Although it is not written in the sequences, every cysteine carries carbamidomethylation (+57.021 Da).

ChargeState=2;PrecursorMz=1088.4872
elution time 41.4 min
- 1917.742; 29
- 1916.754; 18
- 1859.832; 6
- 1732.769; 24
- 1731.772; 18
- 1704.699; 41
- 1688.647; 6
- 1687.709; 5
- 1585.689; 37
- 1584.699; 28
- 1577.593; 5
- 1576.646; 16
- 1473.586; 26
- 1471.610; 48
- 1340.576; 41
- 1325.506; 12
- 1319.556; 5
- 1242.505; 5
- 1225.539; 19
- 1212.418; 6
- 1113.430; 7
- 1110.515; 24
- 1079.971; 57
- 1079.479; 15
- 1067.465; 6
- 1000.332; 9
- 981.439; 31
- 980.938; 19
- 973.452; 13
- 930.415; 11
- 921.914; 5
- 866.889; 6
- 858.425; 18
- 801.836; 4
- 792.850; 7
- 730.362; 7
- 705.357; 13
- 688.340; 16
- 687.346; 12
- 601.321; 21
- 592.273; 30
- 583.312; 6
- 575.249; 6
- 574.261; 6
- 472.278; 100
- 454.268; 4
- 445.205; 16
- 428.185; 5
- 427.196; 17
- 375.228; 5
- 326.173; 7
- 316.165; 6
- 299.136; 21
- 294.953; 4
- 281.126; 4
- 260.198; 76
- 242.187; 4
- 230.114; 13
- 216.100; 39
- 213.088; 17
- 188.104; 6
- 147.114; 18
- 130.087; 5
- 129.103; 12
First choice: NTTQFLMDDHDQEEPDLK (confidence 99%)
Chemical formula: C91H138N24O36S
Calculated mass: 2174.9426 Da
Error: +7.9 ppm
Matched intensity: 88%
Backbone bonds with an ion: 16 of 17
Protein match: Protein HEXIM1 (HEXIM1, O94992)
Location: 204-221
Neutral mass: 2174.960 Da
Peak labels:
y1 147.114
y2 260.198
y3 375.228
y4 472.278
y5 601.321
y6 730.362
y7 858.425
y8 973.452
y9 1110.515
y10 1225.539
y11 1340.576
y12 1471.610
y13 1584.699
y13^2 792.850
y14 1731.772
y15 1859.832
y15^2 930.415
y16^2 980.938
b2 216.100
b4 445.205
b5 592.273
b6 705.357
b14 1704.699
b16 1916.754
y1-H2O 129.103
y1-NH3 130.087
y2-H2O 242.187
y4-H2O 454.268
y5-H2O 583.312
y15-NH3^2 921.914
b3-H2O 299.136
b4-H2O 427.196
b4-NH3 428.185
b5-H2O 574.261
b5-NH3 575.249
b6-H2O 687.346
b6-NH3 688.340
a2 188.104
parent-H2O^2 1079.479
parent-NH3^2 1079.971
internal PD 213.088
internal TQ 230.114
internal PDL 326.173
y16^2+i 981.439
y13+i 1585.689
y14+i 1732.769
b16+i 1917.742

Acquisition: Organism of origin: Homo sapiens. The method of fragmentation was HCD.